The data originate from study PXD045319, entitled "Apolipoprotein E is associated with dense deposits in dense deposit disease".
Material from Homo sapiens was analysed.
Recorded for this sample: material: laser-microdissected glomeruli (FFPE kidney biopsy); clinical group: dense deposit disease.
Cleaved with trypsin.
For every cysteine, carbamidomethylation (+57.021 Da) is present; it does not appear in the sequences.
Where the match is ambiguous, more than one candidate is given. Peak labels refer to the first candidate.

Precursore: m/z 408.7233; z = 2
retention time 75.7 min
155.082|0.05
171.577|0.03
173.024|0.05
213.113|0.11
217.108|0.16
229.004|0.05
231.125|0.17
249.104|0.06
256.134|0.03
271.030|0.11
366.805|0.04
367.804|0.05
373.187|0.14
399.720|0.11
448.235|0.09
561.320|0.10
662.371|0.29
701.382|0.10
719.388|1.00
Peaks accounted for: 448.235 y3 +CLR; 561.320 y4 +L; 662.371 y5 +T; 719.388 y6 +G; 155.082 b2 +PG; 256.134 b3 +T; 701.382 y6-H2O; 399.720 precursor-H2O++
First choice: PGTLCLR
Chance of being right: 0.98
Runners-up: none
Modifications: only the fixed ones
Theoretical neutral mass: 815.4324 Da
Protein's organism: Homo sapiens
Stretches of unproven order: C5-R7